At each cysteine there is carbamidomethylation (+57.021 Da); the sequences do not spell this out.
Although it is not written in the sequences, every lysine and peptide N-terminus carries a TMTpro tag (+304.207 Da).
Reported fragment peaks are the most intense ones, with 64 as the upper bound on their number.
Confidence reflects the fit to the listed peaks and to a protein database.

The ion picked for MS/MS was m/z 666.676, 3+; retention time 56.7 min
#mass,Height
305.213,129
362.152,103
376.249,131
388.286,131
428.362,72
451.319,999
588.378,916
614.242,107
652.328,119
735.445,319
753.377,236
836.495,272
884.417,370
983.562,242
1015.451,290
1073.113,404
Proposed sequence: AM[+15.9949]ETMMFTFHK
How sure: 0.99
Modifications: oxidation on M2
Calculated monoisotopic mass: 1997.0070 Da
Matched intensity: 83%
Bonds covered: 9 of 10
Protein match: Protein S100-A10 (S100A10, P60903)
Location: 8-18
Species: Homo sapiens
Neutral mass: 1997.006 Da
Specificity: one end was not made by the enzyme
Interpreted peaks:
| m/z | ion |
|---|---|
| 451.319 | y1 |
| 588.378 | y2 |
| 884.417 | b5 |
| 735.445 | y3 |
| 1015.451 | b6 |
| 836.495 | y4 |
| 983.562 | y5 |
| 753.377 | b4 |
| 376.249 | b1 |
| 305.213 | tag ion |
| 652.328 | b3 |

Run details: Species: Homo sapiens. Experimental condition: run type: fraction series; extract: whole proteome (no phospho-enrichment); tmt channels: vehicle (DMSO) or ALK inhibitor (AL1), monoculture or coculture with fibroblasts, 4 replicates each; fraction: 21. Digestion: trypsin. MS used: Q Exactive.